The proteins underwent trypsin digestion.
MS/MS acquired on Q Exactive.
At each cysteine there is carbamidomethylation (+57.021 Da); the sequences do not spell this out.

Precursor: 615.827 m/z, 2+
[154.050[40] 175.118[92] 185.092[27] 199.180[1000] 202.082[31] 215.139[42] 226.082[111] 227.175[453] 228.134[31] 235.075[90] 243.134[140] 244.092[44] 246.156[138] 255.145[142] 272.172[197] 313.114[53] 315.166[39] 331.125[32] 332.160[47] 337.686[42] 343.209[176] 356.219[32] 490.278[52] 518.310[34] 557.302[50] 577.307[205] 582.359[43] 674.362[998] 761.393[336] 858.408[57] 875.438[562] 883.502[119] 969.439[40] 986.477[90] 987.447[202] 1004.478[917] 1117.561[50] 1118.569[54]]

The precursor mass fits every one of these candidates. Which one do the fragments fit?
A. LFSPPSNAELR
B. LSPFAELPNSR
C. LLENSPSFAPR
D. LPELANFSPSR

C

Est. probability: 99%
What each peak is: 175.118 (y1); 185.092 (int(SP)); 199.180 (a2); 202.082 (int(NS)); 215.139 (int(LE-28)); 226.082 (int(EN-18)); 227.175 (b2); 243.134 (int(LE)); 244.092 (int(EN)); 255.145 (y2-17); 272.172 (y2); 313.114 (int(ENS-18)); 331.125 (int(ENS)); 332.160 (int(PSF)); 337.686 (y6^2); 343.209 (y3); 356.219 (b3); 490.278 (y4); 577.307 (y5); 674.362 (y6); 761.393 (y7); 858.408 (y8-17); 875.438 (y8); 986.477 (y9-18); 987.447 (y9-17); 1004.478 (y9); 1117.561 (y10); 1118.569 (y10 13C)